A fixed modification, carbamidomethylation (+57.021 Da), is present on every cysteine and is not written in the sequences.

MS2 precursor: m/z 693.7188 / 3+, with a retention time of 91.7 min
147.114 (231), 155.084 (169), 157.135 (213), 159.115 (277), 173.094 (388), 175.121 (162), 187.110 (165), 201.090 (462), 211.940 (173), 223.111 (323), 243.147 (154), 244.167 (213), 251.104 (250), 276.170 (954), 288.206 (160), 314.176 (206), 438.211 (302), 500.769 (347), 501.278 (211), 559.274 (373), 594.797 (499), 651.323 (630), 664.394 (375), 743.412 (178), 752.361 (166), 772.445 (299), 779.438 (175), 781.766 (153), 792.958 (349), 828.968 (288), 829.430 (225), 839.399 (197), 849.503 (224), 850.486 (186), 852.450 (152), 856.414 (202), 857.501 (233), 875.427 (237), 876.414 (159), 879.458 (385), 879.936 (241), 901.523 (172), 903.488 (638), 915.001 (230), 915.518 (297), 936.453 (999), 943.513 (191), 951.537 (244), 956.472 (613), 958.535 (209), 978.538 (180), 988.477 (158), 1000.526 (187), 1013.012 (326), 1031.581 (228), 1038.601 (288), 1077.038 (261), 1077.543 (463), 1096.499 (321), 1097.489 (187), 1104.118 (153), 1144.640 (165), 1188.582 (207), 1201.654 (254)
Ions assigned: y(1) (147.114); y(9) (903.488); y(10) (1031.581); y(14) 2+ (743.412); y(15) 2+ (792.958); y(16) 2+ (849.503); y(17) 2+ (915.001); y(18) 2+ (958.535); b(2) (251.104); a(2) (223.111)
Best candidate: YSMIVNNLLKPISVEGSSK
Confidence: 99%
Chemical formula: C92H155N23O29S; Intensity explained: 16%; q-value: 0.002; Protein: Calcyclin-binding protein (CACYBP, Q9HB71); Position in protein: 125-143; Species: Homo sapiens; Order taken from the database: N6-L9, P11-S18

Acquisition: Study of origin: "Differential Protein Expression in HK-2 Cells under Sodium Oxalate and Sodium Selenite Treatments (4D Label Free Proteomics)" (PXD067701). Species of origin: Homo sapiens. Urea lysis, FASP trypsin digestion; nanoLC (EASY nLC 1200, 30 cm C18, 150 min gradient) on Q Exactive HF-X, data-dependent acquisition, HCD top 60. Sample details: strain: HK-2; material: cells; treatment: sodium oxalate. Proteolytic enzyme: trypsin. Tandem mass spectra were obtained by HCD.